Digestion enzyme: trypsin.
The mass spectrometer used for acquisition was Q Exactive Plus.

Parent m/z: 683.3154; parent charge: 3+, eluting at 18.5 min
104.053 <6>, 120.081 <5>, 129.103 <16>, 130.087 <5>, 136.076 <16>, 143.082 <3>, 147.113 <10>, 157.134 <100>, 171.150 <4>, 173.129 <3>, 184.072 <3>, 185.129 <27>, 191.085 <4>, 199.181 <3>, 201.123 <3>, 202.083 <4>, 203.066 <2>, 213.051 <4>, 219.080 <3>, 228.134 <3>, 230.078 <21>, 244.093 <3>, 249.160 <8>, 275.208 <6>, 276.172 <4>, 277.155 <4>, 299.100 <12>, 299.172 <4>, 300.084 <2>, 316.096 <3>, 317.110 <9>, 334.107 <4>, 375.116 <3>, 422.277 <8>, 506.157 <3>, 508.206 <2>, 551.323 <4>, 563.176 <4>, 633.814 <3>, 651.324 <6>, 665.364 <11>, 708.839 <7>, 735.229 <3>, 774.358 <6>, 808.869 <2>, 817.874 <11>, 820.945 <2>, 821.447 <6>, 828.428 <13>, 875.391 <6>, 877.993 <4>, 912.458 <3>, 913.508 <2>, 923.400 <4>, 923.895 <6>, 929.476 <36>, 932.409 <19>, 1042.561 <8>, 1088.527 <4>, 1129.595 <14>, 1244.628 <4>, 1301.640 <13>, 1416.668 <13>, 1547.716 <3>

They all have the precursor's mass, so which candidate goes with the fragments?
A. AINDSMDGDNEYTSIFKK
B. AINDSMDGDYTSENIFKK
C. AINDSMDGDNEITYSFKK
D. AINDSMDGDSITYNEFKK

The answer is D. Matched b and y fragment ions: 16 for A, 16 for B, 16 for C and 21 for D.

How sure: 99%
Fragment annotation:
ion	m/z
y1 +K	147.113
y2 +K	275.208
y3 +F	422.277
y4 +E	551.323
y5 +N	665.364
y6 +Y	828.428
y7 +T	929.476
y8 +I	1042.561
y9 +S	1129.595
y10 +D	1244.628
y11 +G	1301.640
y11²⁺	651.324
y12 +D	1416.668
y12²⁺	708.839
y13 +M	1547.716
y13²⁺	774.358
y14²⁺ +S	817.874
y15²⁺ +D	875.391
y16²⁺ +N	932.409
b2 +AI	185.129
b3 +N	299.172
y1-H2O	129.103
y1-NH3	130.087
y14-H2O²⁺	808.869
y16-H2O²⁺	923.400
y16-NH3²⁺	923.895
a2	157.134
internal-SI-CO	173.129
internal-SM-CO	191.085
internal-SI	201.123
internal-ND-CO	202.083
internal-DS	203.066
internal-SM	219.080
internal-IN	228.134
internal-ND	230.078
internal-NE	244.093
internal-FK	276.172
internal-NDS-H2O	299.100
internal-DSM-H2O	316.096
internal-NDS	317.110
internal-DSM	334.107
internal-DGDS	375.116
internal-TYNE	508.206
imm M	104.053
imm F	120.081
imm Y	136.076